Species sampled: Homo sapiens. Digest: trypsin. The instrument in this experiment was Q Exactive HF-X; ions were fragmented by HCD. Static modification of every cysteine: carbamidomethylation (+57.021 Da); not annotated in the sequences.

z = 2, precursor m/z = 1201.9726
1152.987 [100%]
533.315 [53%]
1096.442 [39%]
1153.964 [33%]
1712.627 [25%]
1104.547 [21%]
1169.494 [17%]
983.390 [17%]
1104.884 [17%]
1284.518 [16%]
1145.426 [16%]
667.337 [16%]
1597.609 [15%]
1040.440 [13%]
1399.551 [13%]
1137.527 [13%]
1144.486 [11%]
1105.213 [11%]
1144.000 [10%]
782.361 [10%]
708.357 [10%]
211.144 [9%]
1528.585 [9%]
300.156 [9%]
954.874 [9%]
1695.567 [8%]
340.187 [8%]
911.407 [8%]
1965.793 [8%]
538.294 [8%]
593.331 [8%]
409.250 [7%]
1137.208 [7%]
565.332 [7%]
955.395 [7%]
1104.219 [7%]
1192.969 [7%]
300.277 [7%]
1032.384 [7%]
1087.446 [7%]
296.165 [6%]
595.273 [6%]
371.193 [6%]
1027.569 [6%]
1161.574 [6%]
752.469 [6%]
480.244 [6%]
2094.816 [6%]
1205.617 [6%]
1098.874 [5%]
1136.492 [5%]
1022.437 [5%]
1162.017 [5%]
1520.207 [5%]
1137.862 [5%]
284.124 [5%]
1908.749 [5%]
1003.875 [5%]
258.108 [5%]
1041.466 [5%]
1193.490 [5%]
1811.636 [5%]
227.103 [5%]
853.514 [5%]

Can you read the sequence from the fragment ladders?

The neutral mass of the precursor (m/z 1201.9726, 2+) is 2401.931 Da.

y ladder (C-terminus first), start = water + proton (19.018):
y? 296.165: +277.147 = a gap (residues unknown)
y? 409.250: +113.085 = L/I
y? 538.294: +129.044 = E
y? 667.337: +129.043 = E
y? 782.361: +115.024 = D
y? 911.407: +129.046 = E
y? 1040.440: +129.033 = E
y? 1169.494: +129.054 = E
y? 1284.518: +115.024 = D
y? 1399.551: +115.033 = D
y? 1528.585: +129.034 = E
y? 1695.567: +166.982 = S(+79.97)
From the final y ion to the full peptide (MH+): 707.37 = a gap (residues unknown)

b ladder, starting at 1.007 for a proton, read from the N-terminus:
b2 211.144: +210.137 = a gap (could be L/I + P, in either order)
b3 340.187: +129.043 = E
b? 593.331: +253.144 = a gap (could be P + R, in either order)
b? 708.357: +115.026 = D

Partial sequence: [210.137]E[253.144]DS[Phospho]EDDEEEDEEL[277.147]. L = Leu or Ile.

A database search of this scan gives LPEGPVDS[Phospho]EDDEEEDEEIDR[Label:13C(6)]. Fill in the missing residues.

LP weighs 210.137, for the gap of 210.137.
GPV weighs 253.143, for the gap of 253.144.
DR[Label:13C(6)] weighs 277.148, for the gap of 277.147.
Total: 2401.927 Da calculated, 2401.931 Da from the precursor.

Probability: 99%
Peak identities:
b2: 211.14
int(PE): 227.10
int(PEG): 284.12
y2: 296.17
b3: 340.19
y3: 409.25
int(PEGPV): 480.24
y4: 538.29
a6: 565.33
b6: 593.33
int(PEGPVD): 595.27
y5: 667.34
b7: 708.36
y6: 782.36
y7: 911.41
y16-H3PO4++: 954.87
y17-H3PO4++: 983.39
y16++: 1003.88
y8-H2O: 1022.44
y17++: 1032.38
y8: 1040.44
y19-H3PO4++: 1096.44
b11-H3PO4: 1136.49
y19++: 1145.43
prec-H3PO4++: 1152.99
y9: 1169.49
prec-H2O++: 1192.97
y10: 1284.52
y11: 1399.55
y12: 1528.59
y13-H3PO4: 1597.61
y13: 1695.57
y14-H3PO4: 1712.63
y16-H3PO4: 1908.75
y17-H3PO4: 1965.79
y18-H3PO4: 2094.82